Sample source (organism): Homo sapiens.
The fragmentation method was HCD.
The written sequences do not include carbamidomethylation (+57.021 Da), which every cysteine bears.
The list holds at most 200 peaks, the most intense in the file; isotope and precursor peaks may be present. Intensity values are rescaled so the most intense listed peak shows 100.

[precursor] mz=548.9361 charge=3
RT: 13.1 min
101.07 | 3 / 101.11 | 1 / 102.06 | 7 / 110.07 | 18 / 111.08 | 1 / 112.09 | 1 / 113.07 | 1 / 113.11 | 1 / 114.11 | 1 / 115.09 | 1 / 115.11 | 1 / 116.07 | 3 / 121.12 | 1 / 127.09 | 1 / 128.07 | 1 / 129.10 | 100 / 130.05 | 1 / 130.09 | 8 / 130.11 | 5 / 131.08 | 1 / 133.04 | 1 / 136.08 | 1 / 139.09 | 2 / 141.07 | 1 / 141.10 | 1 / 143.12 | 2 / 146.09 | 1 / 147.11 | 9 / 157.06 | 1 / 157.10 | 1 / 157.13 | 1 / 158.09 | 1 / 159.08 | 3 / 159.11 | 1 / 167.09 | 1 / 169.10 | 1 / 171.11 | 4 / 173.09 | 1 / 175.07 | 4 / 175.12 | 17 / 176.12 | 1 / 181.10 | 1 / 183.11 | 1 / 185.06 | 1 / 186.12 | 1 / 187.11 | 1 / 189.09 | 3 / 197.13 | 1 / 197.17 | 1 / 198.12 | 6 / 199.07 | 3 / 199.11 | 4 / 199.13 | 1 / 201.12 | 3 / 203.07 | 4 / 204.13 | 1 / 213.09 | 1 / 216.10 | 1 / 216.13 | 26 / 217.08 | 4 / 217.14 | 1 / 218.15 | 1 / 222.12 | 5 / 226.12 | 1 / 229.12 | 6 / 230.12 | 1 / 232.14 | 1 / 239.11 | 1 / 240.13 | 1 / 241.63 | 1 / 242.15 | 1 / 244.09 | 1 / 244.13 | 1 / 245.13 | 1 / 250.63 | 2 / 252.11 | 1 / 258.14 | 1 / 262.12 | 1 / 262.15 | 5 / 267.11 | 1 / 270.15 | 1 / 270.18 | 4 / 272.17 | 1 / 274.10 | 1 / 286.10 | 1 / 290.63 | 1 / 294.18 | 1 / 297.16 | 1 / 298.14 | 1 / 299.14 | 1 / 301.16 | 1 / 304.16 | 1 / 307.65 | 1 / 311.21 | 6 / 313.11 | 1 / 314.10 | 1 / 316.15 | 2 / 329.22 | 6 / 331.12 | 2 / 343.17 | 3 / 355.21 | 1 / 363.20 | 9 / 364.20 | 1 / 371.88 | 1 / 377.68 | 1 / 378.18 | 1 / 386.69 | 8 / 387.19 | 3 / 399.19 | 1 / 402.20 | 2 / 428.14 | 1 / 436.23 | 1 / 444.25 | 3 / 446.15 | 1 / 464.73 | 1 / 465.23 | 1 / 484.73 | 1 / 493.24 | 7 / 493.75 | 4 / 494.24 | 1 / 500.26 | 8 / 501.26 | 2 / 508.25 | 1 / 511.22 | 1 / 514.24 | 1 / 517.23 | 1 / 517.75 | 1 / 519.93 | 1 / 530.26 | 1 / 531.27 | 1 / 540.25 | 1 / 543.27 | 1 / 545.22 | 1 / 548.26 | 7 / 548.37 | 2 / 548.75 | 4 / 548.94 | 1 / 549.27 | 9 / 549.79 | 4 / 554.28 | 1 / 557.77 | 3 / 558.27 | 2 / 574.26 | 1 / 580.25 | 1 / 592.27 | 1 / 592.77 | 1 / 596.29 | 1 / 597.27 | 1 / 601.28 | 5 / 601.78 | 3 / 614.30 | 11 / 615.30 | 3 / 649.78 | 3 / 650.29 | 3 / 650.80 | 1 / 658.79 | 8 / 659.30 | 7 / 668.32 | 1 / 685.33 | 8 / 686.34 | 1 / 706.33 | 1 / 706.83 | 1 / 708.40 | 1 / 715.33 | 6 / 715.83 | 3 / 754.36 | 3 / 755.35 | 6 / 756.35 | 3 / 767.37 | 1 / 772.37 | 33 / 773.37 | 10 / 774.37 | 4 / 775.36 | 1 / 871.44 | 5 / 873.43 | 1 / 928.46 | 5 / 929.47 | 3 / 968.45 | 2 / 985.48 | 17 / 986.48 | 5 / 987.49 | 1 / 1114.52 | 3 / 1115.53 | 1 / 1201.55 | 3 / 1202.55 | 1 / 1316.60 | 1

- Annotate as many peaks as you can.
  129.10: int GV-CO, 772.37: y7, 216.13: b2, 110.07: imm(H), 175.12: y1, 985.48: y10, 614.30: y5, 773.37: y7 isotope, 363.20: y3, 658.79: y13^2, 500.26: y4, 386.69: y7^2, 685.33: y6, 493.24: y10^2, 102.06: imm(E), 659.30: y13^2 isotope, 311.21: b3-H2O, 198.12: b2-H2O, 329.22: b3, 715.33: y14^2, 229.12: int ID, 755.35: y7-NH3, 130.11: int GV-CO isotope, 262.15: y2, 928.46: y9, 986.48: y10 isotope, 601.28: y12^2, 871.44: y8, 774.37: y7 2nd isotope, 199.11: b2-NH3, 217.08: int SE, 203.07: int DS, 493.75: y10^2 isotope, 175.07: int DS-CO, 1201.55: y12, 650.29: y13-NH3^2, 557.77: y11^2, 601.78: y12^2 isotope, 444.25: b4, 615.30: y5 isotope, 201.12: int ID-CO, 649.78: y13-H2O^2, 159.08: int SA, 199.07: int SE-H2O, 343.17: y6^2, 756.35: y7-NH3 isotope, 715.83: y14^2 isotope, 1114.52: y11, 189.09: int TS, 387.19: y7^2 isotope, 754.36: y7-H2O, 250.63: y4^2, 558.27: y11^2 isotope, 331.12: int SEGG, 968.45: y10-NH3, 501.26: y4 isotope, 316.15: int IDS, 378.18: y7-NH3^2, 112.09: imm(R-NH3), 217.14: b2 isotope, 464.73: y9^2, 258.14: int VSA, 686.34: y6 isotope, 307.65: y5^2, 1316.60: y13, 873.43: b9, 169.10: int VS-H2O, 436.23: y8^2, 548.94: p^3, 706.33: y14-H2O^2, 592.27: y12-H2O^2, 226.12: int GVS-H2O, 185.06: int DS-H2O, 240.13: int VSA-H2O, 187.11: int VS, 519.93: y15^3, 592.77: y12-H2O^2 isotope, 1115.53: y11 isotope, 241.63: y4-H2O^2, 377.68: y7-H2O^2, 987.49: y10 2nd isotope, 239.11: int HT, 159.11: int VS-CO, 298.14: int IDS-H2O, 1202.55: y12 isotope, 364.20: y3 isotope, 650.80: y13-NH3^2 isotope, 597.27: y5-NH3, 706.83: y14-H2O^2 isotope, 244.13: int GVS, 111.08: imm(H) isotope, 199.13: b2-H2O isotope, 176.12: y1 isotope, 141.07: int SA-H2O, 101.11: imm(K), 274.10: int SEG, 244.09: int EGG, 484.73: y10-NH3^2, 465.23: y9^2 isotope, 157.10: int GV, 131.08: int SA-CO, 668.32: y6-NH3, 596.29: y5-H2O, 158.09: y1-NH3, 245.13: y2-NH3

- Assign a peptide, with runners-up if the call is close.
  SKIDSEGGVSANHTSR (confidence 0.99)